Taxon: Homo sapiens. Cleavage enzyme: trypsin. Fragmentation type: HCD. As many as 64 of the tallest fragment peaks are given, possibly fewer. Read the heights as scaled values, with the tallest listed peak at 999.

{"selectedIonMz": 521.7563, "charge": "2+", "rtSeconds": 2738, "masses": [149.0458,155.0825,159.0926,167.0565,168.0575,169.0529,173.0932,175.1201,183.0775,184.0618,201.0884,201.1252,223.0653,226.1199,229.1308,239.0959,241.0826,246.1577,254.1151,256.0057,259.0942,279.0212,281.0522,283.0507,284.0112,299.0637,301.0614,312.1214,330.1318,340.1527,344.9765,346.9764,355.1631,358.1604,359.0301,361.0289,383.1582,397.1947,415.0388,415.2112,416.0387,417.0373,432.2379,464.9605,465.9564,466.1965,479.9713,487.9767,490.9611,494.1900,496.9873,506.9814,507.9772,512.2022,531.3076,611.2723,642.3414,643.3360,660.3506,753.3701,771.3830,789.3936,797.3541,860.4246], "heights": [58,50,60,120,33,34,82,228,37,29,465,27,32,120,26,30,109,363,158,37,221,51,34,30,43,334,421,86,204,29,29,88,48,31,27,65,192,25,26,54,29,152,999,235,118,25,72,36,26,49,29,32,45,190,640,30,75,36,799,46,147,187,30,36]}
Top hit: [Gln->pyro-Glu]-QAAEEVWAR (prob. 0.99)
Chemical formula: C46H67N13O15; Error: +9.7 ppm; Intensity explained: 70%; Species: Homo sapiens; Precursor neutral mass: 1041.498 Da; Order taken from the database: Q1-A2
What each peak is:
mz,ion
155.08,a2
159.09,imm(W)
173.09,int AE-CO
175.12,y1
183.08,b2
201.09,int AE
226.12,a3
229.13,y2-NH3
241.08,int EE-H2O
246.16,y2
254.12,b3
259.09,int EE
312.12,int AEE-H2O
330.13,int AEE
340.15,int EEV-H2O
355.16,a4
358.16,int EEV
383.16,b4
415.21,y3-NH3
432.24,y3
494.19,b5-H2O
512.20,b5
531.31,y4
611.27,b6
642.34,y5-H2O
660.35,y5
771.38,y6-H2O
789.39,y6
797.35,b7
860.42,y7